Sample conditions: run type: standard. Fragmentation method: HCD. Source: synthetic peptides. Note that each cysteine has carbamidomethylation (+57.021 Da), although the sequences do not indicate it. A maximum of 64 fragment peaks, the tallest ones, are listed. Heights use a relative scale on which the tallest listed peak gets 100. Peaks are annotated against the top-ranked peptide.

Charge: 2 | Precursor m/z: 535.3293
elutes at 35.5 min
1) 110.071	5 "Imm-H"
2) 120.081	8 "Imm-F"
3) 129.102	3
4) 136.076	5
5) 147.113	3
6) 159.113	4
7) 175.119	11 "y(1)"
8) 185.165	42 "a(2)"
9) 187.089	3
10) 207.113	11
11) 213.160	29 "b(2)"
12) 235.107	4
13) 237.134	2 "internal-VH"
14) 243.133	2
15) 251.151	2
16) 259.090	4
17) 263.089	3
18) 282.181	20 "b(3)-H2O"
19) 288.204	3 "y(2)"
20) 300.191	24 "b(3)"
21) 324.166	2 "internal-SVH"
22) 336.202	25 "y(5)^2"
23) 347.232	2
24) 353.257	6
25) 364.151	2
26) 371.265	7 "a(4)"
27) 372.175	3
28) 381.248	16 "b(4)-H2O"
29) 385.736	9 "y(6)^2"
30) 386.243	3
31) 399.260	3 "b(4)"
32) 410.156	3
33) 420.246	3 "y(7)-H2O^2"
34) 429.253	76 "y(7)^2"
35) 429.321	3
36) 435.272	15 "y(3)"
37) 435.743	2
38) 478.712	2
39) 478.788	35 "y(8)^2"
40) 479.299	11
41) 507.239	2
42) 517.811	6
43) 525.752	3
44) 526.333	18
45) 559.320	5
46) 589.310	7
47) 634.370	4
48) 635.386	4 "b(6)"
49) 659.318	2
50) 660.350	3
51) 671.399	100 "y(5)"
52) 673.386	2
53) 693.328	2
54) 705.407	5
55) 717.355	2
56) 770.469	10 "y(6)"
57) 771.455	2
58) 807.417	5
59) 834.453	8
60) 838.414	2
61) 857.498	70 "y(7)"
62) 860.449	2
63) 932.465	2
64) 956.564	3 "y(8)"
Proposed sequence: LVSVHVFIR
Conf.: 99%
Next best: none
Modifications: none
Chemical formula: C51H84N14O11
Calculated monoisotopic mass: 1068.6444 Da
Intensity explained: 76%
Bonds covered: 7 of 8
Stretches of unproven order: H5-V6